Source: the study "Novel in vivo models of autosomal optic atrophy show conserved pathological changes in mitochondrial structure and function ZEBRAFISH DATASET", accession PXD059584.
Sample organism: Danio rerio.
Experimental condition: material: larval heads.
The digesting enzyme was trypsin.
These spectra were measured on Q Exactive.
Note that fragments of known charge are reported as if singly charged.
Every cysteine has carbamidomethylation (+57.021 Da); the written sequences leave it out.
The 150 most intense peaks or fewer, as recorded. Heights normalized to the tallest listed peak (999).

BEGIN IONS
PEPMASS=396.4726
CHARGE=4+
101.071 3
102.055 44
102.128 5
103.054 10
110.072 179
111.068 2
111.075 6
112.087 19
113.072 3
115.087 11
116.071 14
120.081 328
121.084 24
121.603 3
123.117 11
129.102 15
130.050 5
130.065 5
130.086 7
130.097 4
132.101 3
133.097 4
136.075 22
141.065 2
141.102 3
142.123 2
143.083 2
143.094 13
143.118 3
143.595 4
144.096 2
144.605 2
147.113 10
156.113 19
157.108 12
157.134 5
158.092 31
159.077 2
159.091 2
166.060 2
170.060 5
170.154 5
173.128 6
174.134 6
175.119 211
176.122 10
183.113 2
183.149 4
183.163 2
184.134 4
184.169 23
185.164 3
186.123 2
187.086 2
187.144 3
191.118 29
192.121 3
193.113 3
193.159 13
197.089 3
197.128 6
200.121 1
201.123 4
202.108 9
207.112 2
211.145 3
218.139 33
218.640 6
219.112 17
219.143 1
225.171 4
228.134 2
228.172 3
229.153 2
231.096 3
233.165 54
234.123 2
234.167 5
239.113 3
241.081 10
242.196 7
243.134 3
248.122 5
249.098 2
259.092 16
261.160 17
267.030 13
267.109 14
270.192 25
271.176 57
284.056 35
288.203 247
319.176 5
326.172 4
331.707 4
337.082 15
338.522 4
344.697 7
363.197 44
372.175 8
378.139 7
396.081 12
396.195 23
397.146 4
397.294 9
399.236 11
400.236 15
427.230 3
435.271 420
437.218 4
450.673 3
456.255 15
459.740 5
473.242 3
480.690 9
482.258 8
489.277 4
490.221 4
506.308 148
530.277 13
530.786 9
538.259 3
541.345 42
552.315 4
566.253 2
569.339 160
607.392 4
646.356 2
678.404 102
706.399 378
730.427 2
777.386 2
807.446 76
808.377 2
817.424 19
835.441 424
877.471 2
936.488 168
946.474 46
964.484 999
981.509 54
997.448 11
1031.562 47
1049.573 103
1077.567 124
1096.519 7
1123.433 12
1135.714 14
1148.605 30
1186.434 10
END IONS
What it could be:
1. RIEGLHEEIAFLR, 99%
Monoisotopic mass: 1581.8627 Da; Error: -0.9 ppm; Backbone bonds with an ion: 11 of 12; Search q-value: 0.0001; Taxon: Danio rerio; Neutral mass: 1581.861 Da
Annotation:
102.055,imm(E)
110.072,imm(H)
111.075,imm(H) M+1
112.087,imm(R-NH3)
120.081,imm(F)
121.084,imm(F) M+1
144.605,y2²⁺
157.108,y1-H2O
158.092,y1-NH3
175.119,y1
176.122,y1 M+1
191.118,b3-H2O²⁺
200.121,b3²⁺
218.139,y3²⁺
218.640,y3²⁺ M+1
219.112,int(AF)
219.143,y3²⁺ M+2
231.096,int(EE-CO)
233.165,int(FL-CO)
234.167,int(FL-CO) M+1
239.113,int(HE-CO)
241.081,int(EE-H2O)
242.196,a2
243.134,int(IE)
249.098,int(HE-H2O)
259.092,int(EE)
261.160,int(FL)
267.109,int(HE)
270.192,b2
271.176,y2-NH3
288.203,y2
344.697,b6-H2O²⁺
372.175,int(EEI)
399.236,b3
435.271,y3
456.255,b4
489.277,y4-NH3
506.308,y4
530.277,b9-H2O²⁺
541.345,a5
552.315,b5-NH3
569.339,b5
678.404,a6
706.399,b6
730.427,y6-H2O
807.446,a7
817.424,b7-H2O
835.441,b7
877.471,y7
936.488,a8
946.474,b8-H2O
964.484,b8
1049.573,a9
1077.567,b9
1148.605,b10